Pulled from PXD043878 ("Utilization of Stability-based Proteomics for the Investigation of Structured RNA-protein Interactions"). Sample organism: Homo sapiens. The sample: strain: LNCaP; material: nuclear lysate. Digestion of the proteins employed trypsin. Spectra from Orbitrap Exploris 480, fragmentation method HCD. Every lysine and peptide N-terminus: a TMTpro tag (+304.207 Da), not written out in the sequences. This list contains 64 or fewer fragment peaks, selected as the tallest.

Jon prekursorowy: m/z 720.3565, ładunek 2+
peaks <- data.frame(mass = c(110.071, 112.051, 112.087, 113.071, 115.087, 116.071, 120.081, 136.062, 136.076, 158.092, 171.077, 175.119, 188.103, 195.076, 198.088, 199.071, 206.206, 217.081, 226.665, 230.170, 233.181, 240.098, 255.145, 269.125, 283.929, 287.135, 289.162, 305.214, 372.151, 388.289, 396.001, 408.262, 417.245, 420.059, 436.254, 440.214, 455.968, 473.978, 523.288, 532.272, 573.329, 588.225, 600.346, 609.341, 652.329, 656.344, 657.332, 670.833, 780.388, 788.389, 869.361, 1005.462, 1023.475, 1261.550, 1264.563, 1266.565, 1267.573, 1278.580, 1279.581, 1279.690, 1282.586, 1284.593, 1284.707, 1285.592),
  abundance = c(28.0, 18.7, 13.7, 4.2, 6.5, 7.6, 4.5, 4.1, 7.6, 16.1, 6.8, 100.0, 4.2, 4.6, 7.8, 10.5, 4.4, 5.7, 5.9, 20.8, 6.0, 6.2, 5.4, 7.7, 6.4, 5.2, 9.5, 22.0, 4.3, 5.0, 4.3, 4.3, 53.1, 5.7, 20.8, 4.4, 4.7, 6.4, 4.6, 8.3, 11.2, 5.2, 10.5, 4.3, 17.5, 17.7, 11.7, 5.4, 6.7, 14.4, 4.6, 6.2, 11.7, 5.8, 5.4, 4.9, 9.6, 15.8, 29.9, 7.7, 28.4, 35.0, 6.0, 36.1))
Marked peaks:
112.087	Imm-R-NH3
158.092	y1-NH3
175.119	y1
287.135	y2-NH3
305.214	tag ion
372.151	internal QQD
408.262	a1
417.245	y3
436.254	b1
523.288	b2
532.272	y4
652.329	b3
780.388	b4
788.389	y6
1005.462	b6-H2O
1023.475	b6
Best match: MSEQQDLER - secure
Explained intensity: 39%
Cleavages seen: 7 of 8
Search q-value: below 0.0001
Protein: Proteasome adapter and scaffold protein ECM29 (ECPAS, Q5VYK3)